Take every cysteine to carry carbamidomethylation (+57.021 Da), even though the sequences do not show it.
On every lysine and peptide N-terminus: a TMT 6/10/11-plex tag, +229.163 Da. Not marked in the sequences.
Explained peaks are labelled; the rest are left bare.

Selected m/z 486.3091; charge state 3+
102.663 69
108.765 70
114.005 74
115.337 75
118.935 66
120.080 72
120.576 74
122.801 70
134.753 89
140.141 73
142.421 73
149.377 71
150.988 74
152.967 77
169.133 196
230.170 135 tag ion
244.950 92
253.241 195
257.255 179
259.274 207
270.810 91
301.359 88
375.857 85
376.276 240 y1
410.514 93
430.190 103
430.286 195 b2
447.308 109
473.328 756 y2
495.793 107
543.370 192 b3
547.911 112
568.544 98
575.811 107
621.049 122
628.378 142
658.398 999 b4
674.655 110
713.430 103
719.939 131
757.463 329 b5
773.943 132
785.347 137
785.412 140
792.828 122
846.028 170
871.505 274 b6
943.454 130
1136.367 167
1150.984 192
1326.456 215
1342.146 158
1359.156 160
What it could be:
  SIIDVNLPK (confidence 99%)
Molecular formula: C61[13C]8H119N13[15N]2O18; Share of listed intensity explained: 37%; Stretches of unproven order: S1-I2

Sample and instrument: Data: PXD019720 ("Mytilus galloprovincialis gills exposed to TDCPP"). Organism: Mytilus galloprovincialis. The sample: run type: fraction series; material: gills; mixed conditions: control, solvent control (acetone) and TDCPP 10 µg/L at 7 and 28 days; extract: high pH reversed-phase peptide fraction; fraction: fraction 6. Digestion: trypsin. Instrument: LTQ Orbitrap Elite.